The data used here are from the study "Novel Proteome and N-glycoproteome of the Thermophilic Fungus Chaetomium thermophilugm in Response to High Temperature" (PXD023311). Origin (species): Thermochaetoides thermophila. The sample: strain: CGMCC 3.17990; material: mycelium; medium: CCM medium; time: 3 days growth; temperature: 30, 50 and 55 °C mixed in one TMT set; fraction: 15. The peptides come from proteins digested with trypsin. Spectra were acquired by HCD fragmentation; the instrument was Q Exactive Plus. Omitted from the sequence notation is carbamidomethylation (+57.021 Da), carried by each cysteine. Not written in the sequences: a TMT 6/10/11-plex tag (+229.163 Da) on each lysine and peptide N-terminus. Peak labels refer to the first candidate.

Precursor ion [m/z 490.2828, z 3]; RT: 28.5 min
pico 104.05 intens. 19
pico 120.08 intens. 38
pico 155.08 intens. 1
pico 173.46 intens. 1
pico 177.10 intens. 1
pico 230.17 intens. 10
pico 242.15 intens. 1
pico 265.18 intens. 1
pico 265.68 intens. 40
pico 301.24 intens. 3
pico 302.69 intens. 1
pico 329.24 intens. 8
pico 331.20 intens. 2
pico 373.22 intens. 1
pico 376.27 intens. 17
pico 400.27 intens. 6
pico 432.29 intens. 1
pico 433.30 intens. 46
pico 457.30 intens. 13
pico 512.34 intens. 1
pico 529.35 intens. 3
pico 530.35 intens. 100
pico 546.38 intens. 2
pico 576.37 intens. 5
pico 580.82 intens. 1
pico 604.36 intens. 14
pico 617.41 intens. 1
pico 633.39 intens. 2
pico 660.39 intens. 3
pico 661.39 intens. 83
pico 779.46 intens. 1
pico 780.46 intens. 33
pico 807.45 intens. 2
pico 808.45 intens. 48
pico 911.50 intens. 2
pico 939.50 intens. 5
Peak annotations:
- 104.05: Imm-M
- 120.08: Imm-F
- 155.08: int PG
- 230.17: intact tag
- 265.68: y3(2+)
- 301.24: a1
- 329.24: b1
- 331.20: y4(2+)
- 376.27: y1
- 400.27: b2
- 433.30: y2
- 457.30: b3
- 512.34: y3-H2O
- 530.35: y3
- 576.37: a4
- 604.36: b4
- 633.39: a5
- 661.39: b5
- 780.46: a6
- 808.45: b6
- 911.50: a7
- 939.50: b7
Best match: VAGFGFMPGK, probability 99%
Mods: only the fixed ones
Theoretical neutral mass: 1467.8314 Da
Precursor error: -3.3 ppm
Backbone bonds with an ion: 9 of 9
Protein's organism: Chaetomium thermophilum
Precursor neutral mass: 1467.827 Da
Residues the ladder does not order: none